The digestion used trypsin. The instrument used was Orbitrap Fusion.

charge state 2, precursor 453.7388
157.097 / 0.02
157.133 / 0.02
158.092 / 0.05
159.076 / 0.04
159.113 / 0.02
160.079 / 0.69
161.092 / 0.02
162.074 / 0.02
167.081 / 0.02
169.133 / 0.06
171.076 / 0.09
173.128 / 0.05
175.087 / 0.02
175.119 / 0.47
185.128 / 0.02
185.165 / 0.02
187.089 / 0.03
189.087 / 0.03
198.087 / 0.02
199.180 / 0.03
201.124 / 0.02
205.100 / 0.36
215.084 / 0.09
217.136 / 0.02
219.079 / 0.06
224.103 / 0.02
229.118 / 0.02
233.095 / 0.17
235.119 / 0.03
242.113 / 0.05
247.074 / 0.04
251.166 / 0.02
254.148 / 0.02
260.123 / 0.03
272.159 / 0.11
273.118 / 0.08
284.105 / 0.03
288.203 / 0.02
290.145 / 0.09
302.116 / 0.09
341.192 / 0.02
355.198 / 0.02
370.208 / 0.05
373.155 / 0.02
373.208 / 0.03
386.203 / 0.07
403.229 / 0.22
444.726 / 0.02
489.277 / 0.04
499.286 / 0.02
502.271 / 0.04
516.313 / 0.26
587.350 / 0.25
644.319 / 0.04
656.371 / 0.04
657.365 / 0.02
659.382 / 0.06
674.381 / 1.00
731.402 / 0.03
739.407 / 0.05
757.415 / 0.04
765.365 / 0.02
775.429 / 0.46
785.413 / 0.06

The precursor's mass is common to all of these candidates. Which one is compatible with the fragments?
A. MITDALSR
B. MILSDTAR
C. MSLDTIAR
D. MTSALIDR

MTSALIDR, option D.

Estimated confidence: 99%
Ions assigned:
674.381: y6+
175.119: y1+
775.429: y7+
205.100: a2+
516.313: y4+
587.350: y5+
403.229: y3+
233.095: b2+
272.159: SAL internal
171.076: TS-H2O internal
302.116: b3-H2O+
215.084: b2-H2O+
290.145: y2+
273.118: y2-NH3+
386.203: y3-NH3+
158.092: y1-NH3+
242.113: TSA-H2O internal
159.076: SA internal
757.415: y7-H2O+
656.371: y6-H2O+
373.208: TSAL internal
260.123: TSA internal
189.087: TS internal
373.155: b4-H2O+
254.148: SAL-H2O internal
201.124: ID-CO internal
157.133: AL-CO internal
499.286: y4-NH3+
229.118: ID internal
161.092: TS-CO internal
185.128: AL internal